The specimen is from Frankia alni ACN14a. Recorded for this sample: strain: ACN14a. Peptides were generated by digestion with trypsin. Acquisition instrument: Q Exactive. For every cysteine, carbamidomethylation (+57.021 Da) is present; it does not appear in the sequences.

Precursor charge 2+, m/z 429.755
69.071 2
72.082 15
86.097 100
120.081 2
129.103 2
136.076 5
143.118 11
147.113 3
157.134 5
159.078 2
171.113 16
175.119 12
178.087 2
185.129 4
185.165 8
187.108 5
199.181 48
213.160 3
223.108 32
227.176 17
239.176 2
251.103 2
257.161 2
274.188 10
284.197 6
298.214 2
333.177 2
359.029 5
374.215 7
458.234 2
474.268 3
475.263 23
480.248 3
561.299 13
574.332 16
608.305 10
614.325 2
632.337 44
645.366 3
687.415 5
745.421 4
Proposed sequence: ILASAEVR
Reliability: 99%
Runners-up: none
Calculated monoisotopic mass: 857.4971 Da
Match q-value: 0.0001
Protein match: Methyltransferase (FRAAL4035, Q0RIJ1)
Taxon: Frankia alni
Fragment matches: 72.082 imm. V, 86.097 imm. L/I, 157.134 int(LA-28), 159.078 int(AS), 175.119 y1, 185.129 int(LA), 199.181 a2, 227.176 b2, 257.161 y2-17, 274.188 y2, 298.214 b3, 474.268 y4, 561.299 y5, 614.325 y6-18, 632.337 y6, 745.421 y7
Looks chimeric with: VALVTGAAR (2+, m/z 429.26): 171.113 b2, 284.197 b3, 374.215 y4, 475.263 y5, 574.332 y6, 687.415 y7